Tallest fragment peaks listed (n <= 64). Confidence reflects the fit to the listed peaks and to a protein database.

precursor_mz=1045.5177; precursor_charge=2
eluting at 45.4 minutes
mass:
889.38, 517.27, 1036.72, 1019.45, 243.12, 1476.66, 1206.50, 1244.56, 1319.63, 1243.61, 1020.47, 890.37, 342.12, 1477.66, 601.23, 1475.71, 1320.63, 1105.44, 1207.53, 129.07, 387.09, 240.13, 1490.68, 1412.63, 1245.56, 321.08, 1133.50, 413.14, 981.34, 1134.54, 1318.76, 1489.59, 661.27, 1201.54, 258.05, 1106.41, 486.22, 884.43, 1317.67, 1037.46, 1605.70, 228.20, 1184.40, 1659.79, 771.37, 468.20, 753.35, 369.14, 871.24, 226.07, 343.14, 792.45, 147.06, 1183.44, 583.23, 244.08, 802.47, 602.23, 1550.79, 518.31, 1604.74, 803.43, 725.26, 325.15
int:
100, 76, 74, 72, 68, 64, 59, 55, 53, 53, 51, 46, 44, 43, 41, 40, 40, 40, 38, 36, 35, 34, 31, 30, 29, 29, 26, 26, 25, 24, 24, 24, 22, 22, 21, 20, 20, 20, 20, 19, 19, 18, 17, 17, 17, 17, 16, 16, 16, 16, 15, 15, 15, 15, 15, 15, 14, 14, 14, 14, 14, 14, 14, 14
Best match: no reliable match
Observed mass: 2089.021 Da

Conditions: Peptides were generated by digestion with trypsin. Which instrument and fragmentation? Orbitrap Fusion and HCD. The fragment scans are low resolution (about ±0.5 m/z).